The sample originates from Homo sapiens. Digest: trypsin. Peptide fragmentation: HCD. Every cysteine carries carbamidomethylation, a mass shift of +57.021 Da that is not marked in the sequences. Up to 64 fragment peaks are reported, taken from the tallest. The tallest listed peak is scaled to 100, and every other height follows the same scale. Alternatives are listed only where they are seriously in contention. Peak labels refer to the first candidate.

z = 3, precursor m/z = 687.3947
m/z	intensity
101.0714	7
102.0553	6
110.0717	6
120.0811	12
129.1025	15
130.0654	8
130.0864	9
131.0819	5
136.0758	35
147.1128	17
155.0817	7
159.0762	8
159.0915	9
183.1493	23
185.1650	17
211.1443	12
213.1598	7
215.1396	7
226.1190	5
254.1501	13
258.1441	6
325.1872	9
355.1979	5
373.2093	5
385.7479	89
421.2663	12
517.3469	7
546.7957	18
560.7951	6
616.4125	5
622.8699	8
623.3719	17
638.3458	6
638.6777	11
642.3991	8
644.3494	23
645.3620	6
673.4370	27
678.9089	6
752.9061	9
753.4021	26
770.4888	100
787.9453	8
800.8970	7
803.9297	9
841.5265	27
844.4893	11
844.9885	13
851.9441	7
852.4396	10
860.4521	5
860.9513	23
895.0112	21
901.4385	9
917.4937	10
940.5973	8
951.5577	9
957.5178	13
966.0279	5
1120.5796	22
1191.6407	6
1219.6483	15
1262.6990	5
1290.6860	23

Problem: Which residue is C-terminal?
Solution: Lysine (K).

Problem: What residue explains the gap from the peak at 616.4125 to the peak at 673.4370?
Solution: Subtraction gives 57.0245, which matches the residue mass of glycine (G) (57.0215).

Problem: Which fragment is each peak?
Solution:
m/z 102.0553: imm(E)
m/z 129.1025: y1-H2O+
m/z 130.0864: y1-NH3+
m/z 131.0819: a2+
m/z 136.0758: imm(Y)
m/z 147.1128: y1+
m/z 155.0817: internal PG
m/z 159.0762: b2+
m/z 159.0915: imm(W)
m/z 215.1396: internal LT
m/z 226.1190: internal APG
m/z 254.1501: b3-H2O+
m/z 258.1441: internal GVT
m/z 325.1872: internal VAPG
m/z 355.1979: b4-H2O+
m/z 373.2093: b4+
m/z 385.7479: y7++
m/z 421.2663: y8++
m/z 517.3469: y4+
m/z 560.7951: b9++
m/z 616.4125: y5+
m/z 673.4370: y6+
m/z 770.4888: y7+
m/z 787.9453: y13++
m/z 841.5265: y8+
m/z 844.4893: y14++
m/z 844.9885: y14++ 13C
m/z 895.0112: y15++
m/z 940.5973: y9+
m/z 951.5577: y16++
m/z 957.5178: b8+
m/z 1120.5796: b9+
m/z 1219.6483: b10+
m/z 1262.6990: a11+
m/z 1290.6860: b11+

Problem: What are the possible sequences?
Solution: ASLTLERWYVAPGVTRIK (confidence 0.99)

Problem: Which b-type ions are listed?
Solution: b2, b4, b8, b9, b10 and b11.

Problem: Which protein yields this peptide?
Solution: Bile acid-CoA:amino acid N-acyltransferase (BAAT, Q14032), residues 124 to 141.